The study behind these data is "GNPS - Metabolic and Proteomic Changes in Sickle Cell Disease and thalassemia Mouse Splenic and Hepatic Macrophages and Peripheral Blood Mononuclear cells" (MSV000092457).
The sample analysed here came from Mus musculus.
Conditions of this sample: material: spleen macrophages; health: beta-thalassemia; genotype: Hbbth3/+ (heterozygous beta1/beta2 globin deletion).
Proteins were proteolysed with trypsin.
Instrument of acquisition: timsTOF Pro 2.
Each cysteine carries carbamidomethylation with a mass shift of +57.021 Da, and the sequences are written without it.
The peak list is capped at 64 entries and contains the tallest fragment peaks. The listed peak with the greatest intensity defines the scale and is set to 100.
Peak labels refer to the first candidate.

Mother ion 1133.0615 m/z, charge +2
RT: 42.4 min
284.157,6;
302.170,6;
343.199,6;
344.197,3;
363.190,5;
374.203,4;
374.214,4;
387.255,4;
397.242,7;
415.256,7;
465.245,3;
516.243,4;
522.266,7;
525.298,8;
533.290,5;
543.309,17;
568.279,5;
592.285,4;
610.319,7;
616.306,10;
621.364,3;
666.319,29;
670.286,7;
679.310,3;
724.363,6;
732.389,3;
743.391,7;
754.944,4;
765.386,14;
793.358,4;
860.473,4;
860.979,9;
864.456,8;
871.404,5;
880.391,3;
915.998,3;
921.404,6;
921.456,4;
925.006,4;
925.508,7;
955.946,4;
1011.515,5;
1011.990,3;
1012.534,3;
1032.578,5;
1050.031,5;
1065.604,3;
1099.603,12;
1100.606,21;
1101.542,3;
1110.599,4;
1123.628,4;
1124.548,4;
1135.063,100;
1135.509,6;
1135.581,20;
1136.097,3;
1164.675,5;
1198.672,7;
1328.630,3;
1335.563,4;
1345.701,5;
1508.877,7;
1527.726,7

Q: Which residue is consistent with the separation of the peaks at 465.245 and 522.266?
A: The separation is 57.021, consistent with glycine (G) at residue mass 57.021.

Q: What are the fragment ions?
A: 465.25: y5; 522.27: y6 +G; 666.32: y8 +GS; 765.39: y9 +V; 864.46: y10 +V; 1011.52: y11 +F; 1110.60: y12 +V; 1011.99: y19++; 516.24: b4; 679.31: b5 +Y; 793.36: b6 +N; 921.40: b7 +Q; 1124.55: prec-NH3++

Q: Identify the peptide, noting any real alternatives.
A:
1. ELICYNQFSVFVVGSGGFGGK (prob. 99%)
Probably mixed in: SLTIQPDPIVVPGDVVVSLEGK [z=2] - 302.17: b3; 415.26: b4; 533.29: y5; 543.31: b5; 1099.60: y11; 1198.67: y12